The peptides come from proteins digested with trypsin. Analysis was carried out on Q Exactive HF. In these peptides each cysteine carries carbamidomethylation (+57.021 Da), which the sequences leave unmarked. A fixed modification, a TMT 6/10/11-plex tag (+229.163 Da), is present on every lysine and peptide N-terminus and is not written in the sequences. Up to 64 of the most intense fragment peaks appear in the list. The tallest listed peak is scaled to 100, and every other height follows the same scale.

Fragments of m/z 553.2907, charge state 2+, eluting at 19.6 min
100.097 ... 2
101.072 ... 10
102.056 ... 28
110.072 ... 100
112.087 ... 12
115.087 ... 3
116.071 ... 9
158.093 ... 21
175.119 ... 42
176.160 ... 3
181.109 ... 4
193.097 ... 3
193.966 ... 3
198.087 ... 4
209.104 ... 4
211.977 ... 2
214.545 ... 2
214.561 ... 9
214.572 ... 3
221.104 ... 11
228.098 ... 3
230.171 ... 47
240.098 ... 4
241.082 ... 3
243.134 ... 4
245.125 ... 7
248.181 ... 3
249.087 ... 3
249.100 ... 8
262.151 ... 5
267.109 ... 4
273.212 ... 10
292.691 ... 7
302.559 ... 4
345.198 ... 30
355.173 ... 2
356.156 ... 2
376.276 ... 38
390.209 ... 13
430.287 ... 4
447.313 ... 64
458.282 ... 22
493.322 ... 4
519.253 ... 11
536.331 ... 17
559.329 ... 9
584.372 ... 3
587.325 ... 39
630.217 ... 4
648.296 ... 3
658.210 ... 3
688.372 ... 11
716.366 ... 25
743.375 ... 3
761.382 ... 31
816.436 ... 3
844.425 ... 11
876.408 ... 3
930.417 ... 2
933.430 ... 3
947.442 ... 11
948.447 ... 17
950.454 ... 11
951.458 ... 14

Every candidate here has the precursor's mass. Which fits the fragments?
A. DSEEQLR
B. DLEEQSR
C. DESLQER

B fits best. The matched b and y ions number 3 for A, 11 for B and 3 for C.

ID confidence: confident, 99%
Peak labels: imm. Q at 101.07, imm. E at 102.06, imm. R-NH3 at 112.09, y1-NH3 at 158.09, y1 at 175.12, cleaved tag at 230.17, y2-NH3 at 245.13, y2 at 262.15, b1 at 345.20, y3 at 390.21, a2 at 430.29, b2 at 458.28, y4 at 519.25, a3 at 559.33, b3 at 587.33, y5 at 648.30, a4 at 688.37, b4 at 716.37, y6-H2O at 743.38, y6 at 761.38, a5 at 816.44, b5 at 844.43